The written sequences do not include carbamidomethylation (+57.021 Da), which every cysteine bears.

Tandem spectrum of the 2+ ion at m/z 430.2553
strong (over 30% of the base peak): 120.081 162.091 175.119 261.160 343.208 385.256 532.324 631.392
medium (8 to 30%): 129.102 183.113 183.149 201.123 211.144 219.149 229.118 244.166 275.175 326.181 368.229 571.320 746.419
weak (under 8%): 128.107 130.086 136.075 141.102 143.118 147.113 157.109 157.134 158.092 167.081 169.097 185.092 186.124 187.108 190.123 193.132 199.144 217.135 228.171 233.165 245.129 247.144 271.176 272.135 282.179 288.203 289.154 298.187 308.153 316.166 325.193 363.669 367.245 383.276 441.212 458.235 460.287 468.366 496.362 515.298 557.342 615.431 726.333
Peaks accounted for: 175.119 y1 +R, 288.203 y2 +L, 385.256 y3 +P, 532.324 y4 +F, 631.392 y5 +V, 746.419 y6 +D, 229.118 b2 +LD, 157.109 y1-H2O, 158.092 y1-NH3, 271.176 y2-NH3, 367.245 y3-H2O, 368.229 y3-NH3, 515.298 y4-NH3, 201.123 a2, 183.149 PL-CO internal, 211.144 PL internal, 217.135 FP-CO internal, 219.149 VF-CO internal, 245.129 FP internal, 247.144 VF internal, 120.081 Imm-F
Sequences that fit:
#1 LDVFPLR, probability 0.99
Modifications: none; Intensity explained: 47%; Backbone bonds with an ion: 6 of 6; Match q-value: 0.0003; From protein: Sigma-54 dependent transcriptional regulator, putative (TDE_2309, Q73KB0); Measured neutral mass: 858.496 Da; Order taken from the database: none

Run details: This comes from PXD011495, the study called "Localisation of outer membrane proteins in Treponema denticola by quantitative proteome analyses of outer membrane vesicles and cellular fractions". Taxonomy: Treponema denticola ATCC 35405. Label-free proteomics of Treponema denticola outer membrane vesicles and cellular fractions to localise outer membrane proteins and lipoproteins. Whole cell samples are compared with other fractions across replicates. Experimental condition: strain: ATCC 35405. Digestion of the proteins employed trypsin. Data were collected on Q Exactive.